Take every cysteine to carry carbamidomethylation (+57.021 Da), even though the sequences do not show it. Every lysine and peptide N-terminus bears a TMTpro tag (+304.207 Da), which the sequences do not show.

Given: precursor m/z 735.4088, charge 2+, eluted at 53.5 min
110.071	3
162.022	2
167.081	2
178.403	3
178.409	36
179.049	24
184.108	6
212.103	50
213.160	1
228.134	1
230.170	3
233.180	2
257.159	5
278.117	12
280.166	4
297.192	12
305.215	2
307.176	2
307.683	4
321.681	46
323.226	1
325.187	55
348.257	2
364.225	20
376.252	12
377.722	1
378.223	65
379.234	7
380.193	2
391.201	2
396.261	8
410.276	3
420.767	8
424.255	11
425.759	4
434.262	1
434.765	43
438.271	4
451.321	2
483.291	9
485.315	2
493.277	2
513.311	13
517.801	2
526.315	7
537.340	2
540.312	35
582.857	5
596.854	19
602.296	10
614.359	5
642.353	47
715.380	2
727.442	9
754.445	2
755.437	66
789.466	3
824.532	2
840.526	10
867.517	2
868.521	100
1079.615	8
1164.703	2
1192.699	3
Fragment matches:
m/z 110.07: imm(H)
m/z 179.05: y1
m/z 184.11: internal PN-CO
m/z 212.10: internal PN
m/z 213.16: internal LV
m/z 228.13: internal NL
m/z 278.12: y2
m/z 305.22: intact tag
m/z 325.19: internal LPN
m/z 348.26: a1
m/z 376.25: b1
m/z 380.19: internal HEI
m/z 391.20: y3
m/z 424.26: internal PNLV
m/z 425.76: b5-H2O 2+
m/z 434.77: b5 2+
m/z 438.27: internal ILPN
m/z 483.29: b6 2+
m/z 485.32: a2
m/z 493.28: internal HEIL
m/z 513.31: b2
m/z 540.31: b7 2+
m/z 596.85: b8 2+
m/z 602.30: y5
m/z 614.36: a3
m/z 642.35: b3
m/z 715.38: y6
m/z 727.44: a4
m/z 755.44: b4
m/z 840.53: a5
m/z 868.52: b5
m/z 1079.62: b7
m/z 1164.70: a8
m/z 1192.70: b8
Proposed sequence: AHEILPNLVC, confident, 99%
Modified residues: only the fixed ones; Calculated monoisotopic mass: 1468.8033 Da; Error: -0.2 ppm; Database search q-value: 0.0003; Protein: T-complex protein 1 subunit theta (CCT8, P50990); Protein positions: 139-148; Neutral mass: 1468.803 Da

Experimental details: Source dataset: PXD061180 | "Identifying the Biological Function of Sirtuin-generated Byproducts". Organism of origin: Homo sapiens. Sample details: strain: HCT116; material: cell lysate; extract: soluble fraction after 48-58 °C heat gradient; multiplexed treatments: water control, O-acetyl-ADP-ribose, ADP-ribose, nicotinamide, NAD, AMP (1 mM each). The enzyme used for digestion was trypsin. Tandem mass spectra were obtained on Orbitrap Fusion Lumos by means of HCD fragmentation.